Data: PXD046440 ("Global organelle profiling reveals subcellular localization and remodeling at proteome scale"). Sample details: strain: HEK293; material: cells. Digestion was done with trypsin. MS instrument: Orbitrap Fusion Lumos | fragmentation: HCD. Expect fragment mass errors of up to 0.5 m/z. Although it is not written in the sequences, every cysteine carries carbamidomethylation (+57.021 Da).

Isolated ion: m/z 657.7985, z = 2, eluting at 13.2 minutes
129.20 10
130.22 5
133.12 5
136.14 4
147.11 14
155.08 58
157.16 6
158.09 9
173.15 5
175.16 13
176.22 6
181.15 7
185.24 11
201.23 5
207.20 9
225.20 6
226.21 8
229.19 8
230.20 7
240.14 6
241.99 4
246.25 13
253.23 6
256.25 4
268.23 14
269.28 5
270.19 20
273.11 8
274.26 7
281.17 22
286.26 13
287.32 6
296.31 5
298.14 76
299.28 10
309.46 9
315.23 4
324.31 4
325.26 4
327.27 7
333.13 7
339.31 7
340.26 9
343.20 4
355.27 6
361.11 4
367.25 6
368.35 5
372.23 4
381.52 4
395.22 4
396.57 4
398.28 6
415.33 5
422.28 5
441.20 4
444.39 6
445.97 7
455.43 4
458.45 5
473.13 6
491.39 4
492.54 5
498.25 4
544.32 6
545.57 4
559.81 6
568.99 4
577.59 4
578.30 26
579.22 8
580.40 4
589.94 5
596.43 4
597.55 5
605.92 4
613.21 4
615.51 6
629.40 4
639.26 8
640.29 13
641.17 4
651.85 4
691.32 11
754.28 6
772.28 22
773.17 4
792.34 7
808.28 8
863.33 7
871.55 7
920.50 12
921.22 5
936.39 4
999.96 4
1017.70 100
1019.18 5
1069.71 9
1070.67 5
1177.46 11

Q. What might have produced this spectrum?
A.
  HCPGATIGCDVK - near certain, 99%

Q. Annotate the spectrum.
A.
* 129.20 = y1-H2O
* 147.11 = y1
* 229.19 = y2-NH3
* 246.25 = y2
* 270.19 = a2
* 298.14 = b2
* 343.20 = y3-H2O
* 367.25 = a3
* 395.22 = b3
* 578.30 = y5
* 579.22 = y5 M+1
* 691.32 = y6
* 792.34 = y7
* 920.50 = y9
* 936.39 = b9-H2O
* 1017.70 = y10
* 1177.46 = y11

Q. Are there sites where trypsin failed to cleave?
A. No missed sites.

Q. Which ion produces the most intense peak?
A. At m/z 1017.70: y10, corresponding to the last 10 residues (PGATIGCDVK), charge 1+.